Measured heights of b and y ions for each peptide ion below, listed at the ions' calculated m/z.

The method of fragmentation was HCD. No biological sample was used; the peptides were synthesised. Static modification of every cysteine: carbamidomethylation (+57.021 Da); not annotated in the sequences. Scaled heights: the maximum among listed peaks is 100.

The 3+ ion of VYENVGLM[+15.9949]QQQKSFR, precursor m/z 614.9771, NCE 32
175.119 48 y1
263.139 55 b2
322.187 14 y2
392.182 9 b3
409.219 50 y3
506.225 13 b4
534.766 31 y8++
537.314 29 y4
591.308 11 y9++
619.819 100 y10++
665.373 41 y5
669.353 38 y11++
726.375 18 y12++
790.896 36 y13++
793.432 32 y6
872.428 16 y14++
921.490 44 y7
1068.526 23 y8
1238.631 23 y10

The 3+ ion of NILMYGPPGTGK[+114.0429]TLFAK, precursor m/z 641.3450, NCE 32
147.113 11 y1
183.113 13 y3++
218.150 11 y2
228.134 40 b2
341.218 23 b3
365.218 7 y3
478.302 3 y4
567.319 19 y10++
579.350 5 y5
615.846 100 y11++
644.356 28 y12++
725.888 13 y13++
791.408 5 y14++
847.950 5 y15++
878.509 9 y7
979.557 6 y8
1036.579 12 y9
1133.631 53 y10
1230.684 13 y11
1287.706 15 y12
1450.769 4 y13

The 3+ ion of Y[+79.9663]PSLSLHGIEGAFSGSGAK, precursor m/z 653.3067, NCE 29
147.113 5 y1
275.171 1 y3
327.166 2 y7++
341.090 17 b2
419.225 4 y5
428.122 5 b3
439.694 2 b7++
468.205 2 b8++
506.257 10 y6
589.268 5 b10++
609.299 10 y13++
617.779 2 b11++
653.325 100 y7
709.357 22 y15++
765.899 11 y16++
781.384 14 y9
809.415 41 y17++
857.942 8 y18++
910.427 11 y10
1080.532 9 y12
1305.588 2 b12

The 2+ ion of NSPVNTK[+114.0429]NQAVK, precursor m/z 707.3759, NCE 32
147.113 14 y1
202.082 13 b2
246.181 8 y2
299.135 9 b3
317.218 7 y3
398.203 5 b4
445.277 3 y4
451.756 1 y7++
508.778 7 y8++
512.246 2 b5
558.312 3 y9++
559.320 13 y5
606.838 100 y10++
650.354 13 y11++
801.458 12 y6
902.505 20 y7
969.475 1 b8
1016.548 54 y8
1115.617 14 y9
1212.670 29 y10